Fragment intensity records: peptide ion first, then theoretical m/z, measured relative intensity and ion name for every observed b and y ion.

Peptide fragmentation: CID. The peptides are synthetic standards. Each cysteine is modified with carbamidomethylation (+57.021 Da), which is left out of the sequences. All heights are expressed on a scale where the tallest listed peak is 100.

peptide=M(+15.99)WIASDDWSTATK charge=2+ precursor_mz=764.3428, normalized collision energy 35
<248.1605, 2> y2+
<319.1976, 2> y3+
<334.1220, 23> b2+
<420.2453, 4> y4+
<447.2061, 56> b3+
<507.2773, 8> y5+
<518.2432, 12> b4+
<605.2752, 2> b5+
<693.3566, 7> y6+
<720.3021, 4> b6+
<808.3835, 8> y7+
<835.3291, 3> b7+
<923.4105, 14> y8+
<1010.4425, 50> y9+
<1021.4084, 2> b8+
<1081.4796, 100> y10+
<1108.4404, 2> b9+
<1194.5637, 37> y11+
<1280.5253, 1> b11+
<1380.6431, 1> y12+
<1381.5729, 2> b12+

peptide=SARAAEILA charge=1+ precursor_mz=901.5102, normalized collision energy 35
<315.1775, 18> b3+
<316.2231, 2> y3+
<386.2146, 7> b4+
<457.2518, 13> b5+
<586.2944, 100> b6+
<587.3399, 3> y6+
<699.3784, 36> b7+
<743.4410, 13> y7+
<812.4625, 68> b8+
<814.4781, 3> y8+

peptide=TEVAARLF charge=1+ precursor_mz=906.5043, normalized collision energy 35
<279.1703, 1> y2+
<330.1660, 3> b3+
<401.2031, 4> b4+
<435.2714, 3> y3+
<472.2402, 4> b5+
<506.3085, 3> y4+
<577.3456, 4> y5+
<628.3413, 62> b6+
<676.4141, 100> y6+
<741.4254, 29> b7+
<805.4567, 3> y7+

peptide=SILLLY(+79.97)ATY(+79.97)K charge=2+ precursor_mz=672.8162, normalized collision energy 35
<201.1234, 6> b2+
<314.2074, 42> b3+
<390.1425, 39> y2+
<427.2915, 42> b4+
<459.6741, 5> y6++
<491.1902, 16> y3+
<516.2162, 18> y7++
<540.3755, 22> b5+
<562.2272, 36> y4+
<572.7582, 100> y8++
<629.3002, 29> y9++
<783.4052, 21> b6+
<805.2569, 70> y5+
<854.4423, 21> b7+
<918.3410, 75> y6+
<955.4900, 34> b8+
<1031.4250, 73> y7+
<1144.5092, 36> y8+
<1198.5197, 12> b9+

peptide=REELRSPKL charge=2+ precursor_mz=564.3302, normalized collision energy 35
<260.1969, 4> y2+
<286.1510, 7> b2+
<342.6930, 9> b5++
<357.2496, 5> y3+
<386.2090, 10> b6++
<415.1936, 16> b3+
<434.7354, 3> b7++
<444.2816, 18> y4+
<486.2797, 4> y8++
<498.7829, 100> b8++
<528.2776, 4> b4+
<600.3828, 3> y5+
<684.3787, 5> b5+
<713.4669, 21> y6+
<842.5094, 5> y7+
<971.5520, 5> y8+

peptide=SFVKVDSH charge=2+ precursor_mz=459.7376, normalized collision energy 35
<156.0768, 22> y1+
<229.1057, 4> y4++
<231.6392, 2> b4++
<235.1077, 31> b2+
<243.1088, 63> y2+
<293.1532, 2> y5++
<334.1761, 12> b3+
<338.6869, 10> b6++
<342.6874, 25> y6++
<358.1357, 8> y3+
<382.2029, 6> b7++
<416.2216, 14> y7++
<561.3395, 8> b5+
<585.2991, 33> y5+
<676.3665, 100> b6+
<684.3675, 35> y6+
<763.3985, 20> b7+

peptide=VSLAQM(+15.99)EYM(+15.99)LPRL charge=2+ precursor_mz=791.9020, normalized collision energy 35
<288.2030, 6> y2+
<300.1918, 2> b3+
<371.2289, 6> b4+
<385.2558, 100> y3+
<404.7229, 1> y6++
<469.2442, 2> y7++
<498.3398, 53> y4+
<499.2875, 14> b5+
<606.7912, 17> y9++
<642.3098, 30> y10++
<645.3752, 42> y5+
<646.3229, 15> b6+
<698.8518, 55> y11++
<726.3547, 41> b12++
<742.3678, 11> y12++
<775.3655, 14> b7+
<808.4386, 31> y6+
<937.4811, 34> y7+
<938.4288, 21> b8+
<1084.5166, 48> y8+
<1085.4642, 46> b9+
<1198.5482, 68> b10+
<1212.5752, 32> y9+
<1283.6123, 13> y10+
<1295.6011, 3> b11+
<1396.6963, 2> y11+

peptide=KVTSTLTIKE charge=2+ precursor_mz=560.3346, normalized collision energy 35
<228.1707, 6> b2+
<259.1526, 4> b5++
<276.1554, 27> y2+
<329.2183, 4> b3+
<389.2395, 10> y3+
<396.2291, 1> y7++
<416.2504, 3> b4+
<422.7606, 1> b8++
<446.7529, 2> y8++
<486.8080, 10> b9++
<490.2871, 15> y4+
<496.2871, 19> y9++
<517.2980, 7> b5+
<603.3712, 9> y5+
<630.3821, 13> b6+
<704.4189, 8> y6+
<731.4298, 20> b7+
<791.4509, 18> y7+
<844.5139, 100> b8+
<892.4986, 90> y8+
<972.6088, 11> b9+
<991.5670, 56> y9+